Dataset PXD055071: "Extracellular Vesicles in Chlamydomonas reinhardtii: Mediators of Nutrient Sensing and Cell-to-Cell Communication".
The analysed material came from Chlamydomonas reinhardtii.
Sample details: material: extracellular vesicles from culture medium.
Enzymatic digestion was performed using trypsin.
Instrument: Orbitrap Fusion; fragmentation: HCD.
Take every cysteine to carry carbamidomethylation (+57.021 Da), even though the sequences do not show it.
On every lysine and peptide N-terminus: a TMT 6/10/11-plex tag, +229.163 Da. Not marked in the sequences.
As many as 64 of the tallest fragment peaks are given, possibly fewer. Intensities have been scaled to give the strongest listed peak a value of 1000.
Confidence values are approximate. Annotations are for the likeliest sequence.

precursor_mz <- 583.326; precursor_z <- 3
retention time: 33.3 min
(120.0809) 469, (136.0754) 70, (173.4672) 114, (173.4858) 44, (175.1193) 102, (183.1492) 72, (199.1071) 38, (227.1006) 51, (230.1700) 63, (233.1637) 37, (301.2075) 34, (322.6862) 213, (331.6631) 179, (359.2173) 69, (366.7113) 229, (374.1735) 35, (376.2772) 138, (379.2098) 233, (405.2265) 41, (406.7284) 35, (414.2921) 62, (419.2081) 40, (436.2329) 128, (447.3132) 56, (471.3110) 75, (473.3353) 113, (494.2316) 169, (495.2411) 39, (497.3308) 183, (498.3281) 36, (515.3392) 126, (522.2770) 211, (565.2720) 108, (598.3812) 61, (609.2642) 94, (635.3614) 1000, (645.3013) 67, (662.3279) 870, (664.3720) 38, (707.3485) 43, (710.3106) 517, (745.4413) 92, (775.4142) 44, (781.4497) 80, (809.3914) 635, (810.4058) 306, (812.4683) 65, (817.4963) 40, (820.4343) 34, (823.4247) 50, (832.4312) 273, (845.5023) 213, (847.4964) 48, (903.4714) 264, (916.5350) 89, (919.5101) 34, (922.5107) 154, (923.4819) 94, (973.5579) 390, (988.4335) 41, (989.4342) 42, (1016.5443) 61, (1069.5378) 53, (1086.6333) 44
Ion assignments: {"F immonium": 120.0809, "Y immonium": 136.0754, "y_1": 175.1193, "tag ion": 230.1700, "y_5^2": 331.6631, "b_1": 359.2173, "internal PEF": 374.1735, "y_6-H2O^2": 379.2098, "y_3-NH3": 419.2081, "y_3": 436.2329, "b_2": 522.2770, "y_4": 565.2720, "b_3": 635.3614, "y_5-NH3": 645.3013, "y_5": 662.3279, "y_6": 775.4142, "y_7": 832.4312, "b_5": 845.5023, "y_8": 903.4714, "b_6": 916.5350, "b_7": 973.5579, "y_9": 1016.5443, "b_8": 1086.6333}
First choice: EYLPIAGLPEFNR
ID confidence: high
Mods: only the fixed ones | Matched intensity: 53% | Bonds covered: 11 of 12